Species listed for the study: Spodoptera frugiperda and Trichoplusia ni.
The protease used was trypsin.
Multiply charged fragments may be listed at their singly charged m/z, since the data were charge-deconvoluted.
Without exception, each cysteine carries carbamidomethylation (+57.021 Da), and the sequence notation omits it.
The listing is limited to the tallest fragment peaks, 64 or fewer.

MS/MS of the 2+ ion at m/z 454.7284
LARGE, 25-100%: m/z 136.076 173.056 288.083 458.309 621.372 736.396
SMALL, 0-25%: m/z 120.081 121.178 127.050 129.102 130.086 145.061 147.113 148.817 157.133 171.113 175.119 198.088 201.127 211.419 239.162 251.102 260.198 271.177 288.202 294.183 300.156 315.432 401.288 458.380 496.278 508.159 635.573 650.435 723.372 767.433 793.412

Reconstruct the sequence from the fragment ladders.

Converting the precursor at m/z 454.7284 (2+) to neutral mass gives 907.442 Da.

y fragments, read from the C-terminus, starting with one water and one proton (19.018):
y1 175.119: +156.101 = R
y2 288.202: +113.083 = L/I
y3 401.288: +113.086 = L/I
y4 458.309: +57.021 = G
y5 621.372: +163.063 = Y
y6 736.396: +115.024 = D
From: last y ion; to: whole peptide (MH+); difference: 172.05 = possibly D + G (order not shown)

b series (read from the N-terminus; start 1.007, a proton):
b2 173.056: +172.049 = possibly D + G (order not shown)
b3 288.083: +115.027 = D

Putting the steps together: [172.049 Da]DYGLLR. This is not a full sequence. L is written for L/I.

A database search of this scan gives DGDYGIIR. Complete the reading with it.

- DG: calculated 172.048, observed 172.049
Calculated mass 907.440 Da; observed 907.442 Da.

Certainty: confident, 99%
Ions assigned:
imm(Y): 136.076
a2: 145.061
int(GI): 171.113
b2: 173.056
y1: 175.119
y2-NH3: 271.177
b3: 288.083
y2: 288.202
y3: 401.288
y4: 458.309
y5: 621.372
y6: 736.396